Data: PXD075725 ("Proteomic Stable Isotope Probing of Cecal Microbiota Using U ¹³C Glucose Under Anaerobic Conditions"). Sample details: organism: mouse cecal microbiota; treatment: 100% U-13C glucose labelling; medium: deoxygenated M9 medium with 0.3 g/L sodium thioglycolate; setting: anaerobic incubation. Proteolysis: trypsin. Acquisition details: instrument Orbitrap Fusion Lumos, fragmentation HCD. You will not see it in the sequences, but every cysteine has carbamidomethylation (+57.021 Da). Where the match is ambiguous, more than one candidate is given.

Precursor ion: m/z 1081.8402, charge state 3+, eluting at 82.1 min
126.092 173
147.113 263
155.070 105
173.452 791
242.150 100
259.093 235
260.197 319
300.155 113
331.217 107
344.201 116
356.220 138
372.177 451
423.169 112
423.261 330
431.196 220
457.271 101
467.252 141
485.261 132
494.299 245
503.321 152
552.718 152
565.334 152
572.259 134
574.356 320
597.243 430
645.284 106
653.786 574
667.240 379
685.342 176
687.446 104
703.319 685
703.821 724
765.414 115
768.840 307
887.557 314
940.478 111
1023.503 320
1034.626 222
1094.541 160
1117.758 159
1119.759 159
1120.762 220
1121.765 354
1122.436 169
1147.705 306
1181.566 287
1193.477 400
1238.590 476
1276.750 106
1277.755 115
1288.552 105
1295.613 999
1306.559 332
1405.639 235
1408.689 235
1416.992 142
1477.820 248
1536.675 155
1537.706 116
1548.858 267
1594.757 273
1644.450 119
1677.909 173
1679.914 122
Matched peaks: 147.113 = y1+ +K, 260.197 = y2+ +I, 423.261 = y3+ +Y, 494.299 = y4+ +A, 565.334 = y5+ +A, 765.414 = y7+ +EA, 1023.503 = y9+ +EE, 1094.541 = y10+ +A, 1181.566 = y11+ +S, 1238.590 = y12+ +G, 1295.613 = y13+ +G, 1408.689 = y14+ +I, 1594.757 = y16+ +GE, 423.169 = b3+ +M[Oxidation]FQ, 667.240 = b5+ +ED, 1122.436 = b9+, 1193.477 = b10+ +A, 1306.559 = b11+ +I, 1405.639 = b12+ +V, 1536.675 = b13+ +M, 1288.552 = b11-H2O+, 300.155 = IGE internal, 344.201 = IVM internal, 431.196 = MIGE internal
Best match: M[Oxidation]FQEDPQTEAIVMIGEIGGSAEEEAAAYIK
Probability: 99%
Mods: oxidation on M1
Formula: C140H219N33O51S2
Monoisotopic mass: 3242.4999 Da
Error: -0.4 ppm
Cleavages seen: 20 of 29
Stretches of unproven order: M1-Q3, E4-D5, P6-E9, G15-E16, E24-A25